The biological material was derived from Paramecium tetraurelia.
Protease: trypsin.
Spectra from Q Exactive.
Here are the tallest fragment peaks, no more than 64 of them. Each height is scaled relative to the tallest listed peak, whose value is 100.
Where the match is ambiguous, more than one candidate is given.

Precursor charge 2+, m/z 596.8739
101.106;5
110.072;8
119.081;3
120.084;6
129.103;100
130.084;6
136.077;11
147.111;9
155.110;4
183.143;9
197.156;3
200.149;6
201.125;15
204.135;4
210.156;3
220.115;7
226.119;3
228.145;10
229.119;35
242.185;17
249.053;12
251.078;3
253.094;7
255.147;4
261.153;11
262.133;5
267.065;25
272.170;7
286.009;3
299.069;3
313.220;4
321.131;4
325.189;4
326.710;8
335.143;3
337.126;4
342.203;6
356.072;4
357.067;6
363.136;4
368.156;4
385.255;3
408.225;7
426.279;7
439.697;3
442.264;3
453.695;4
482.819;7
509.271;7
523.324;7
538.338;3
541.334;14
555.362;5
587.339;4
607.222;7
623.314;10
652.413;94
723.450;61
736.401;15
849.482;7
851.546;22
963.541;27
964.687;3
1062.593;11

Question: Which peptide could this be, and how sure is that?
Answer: VELKAPGIIPR - secure

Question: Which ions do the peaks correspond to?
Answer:
101.106 → immonium K
201.125 → a2
226.119 → int APG
229.119 → b2
242.185 → int LK
255.147 → y2-NH3
272.170 → y2
326.710 → y6++
342.203 → b3
385.255 → y3
426.279 → y8++
442.264 → int ELKA
482.819 → y9++
523.324 → b5-H2O
538.338 → y5-NH3
541.334 → b5
555.362 → y5
652.413 → y6
723.450 → y7
851.546 → y8

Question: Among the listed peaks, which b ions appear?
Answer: b2, b3 and b5.

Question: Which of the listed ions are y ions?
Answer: y2, y3, y5, y6, y7, y8 and y9.